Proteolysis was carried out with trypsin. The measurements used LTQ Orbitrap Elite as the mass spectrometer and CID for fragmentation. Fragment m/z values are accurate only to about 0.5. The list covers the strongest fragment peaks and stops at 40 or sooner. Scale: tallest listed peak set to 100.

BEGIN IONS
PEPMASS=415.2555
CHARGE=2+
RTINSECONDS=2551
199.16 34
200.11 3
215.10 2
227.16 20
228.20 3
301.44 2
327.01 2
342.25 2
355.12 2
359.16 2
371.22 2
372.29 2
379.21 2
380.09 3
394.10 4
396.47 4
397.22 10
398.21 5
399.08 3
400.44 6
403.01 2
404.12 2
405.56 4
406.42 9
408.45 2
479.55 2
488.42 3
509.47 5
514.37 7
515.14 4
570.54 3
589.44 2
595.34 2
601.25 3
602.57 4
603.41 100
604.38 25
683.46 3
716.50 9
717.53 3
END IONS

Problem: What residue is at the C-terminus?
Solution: The residue is lysine (K).

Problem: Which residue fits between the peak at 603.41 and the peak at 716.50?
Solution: Taking the difference yields 113.09, in agreement with leucine or isoleucine (L/I), residue mass 113.08.

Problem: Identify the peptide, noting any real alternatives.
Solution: LIDEVIK
Match confidence: very strong
Alternative assignments: none in contention

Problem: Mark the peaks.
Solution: 603.41 y5, 199.16 a2, 604.38 y5 13C, 227.16 b2, 406.42 prec-H2O(2+), 716.50 y6, 488.42 y4, 683.46 b6, 717.53 y6 13C, 342.25 b3

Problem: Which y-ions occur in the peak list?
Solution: y4, y5 and y6.

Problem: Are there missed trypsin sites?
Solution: The peptide contains none.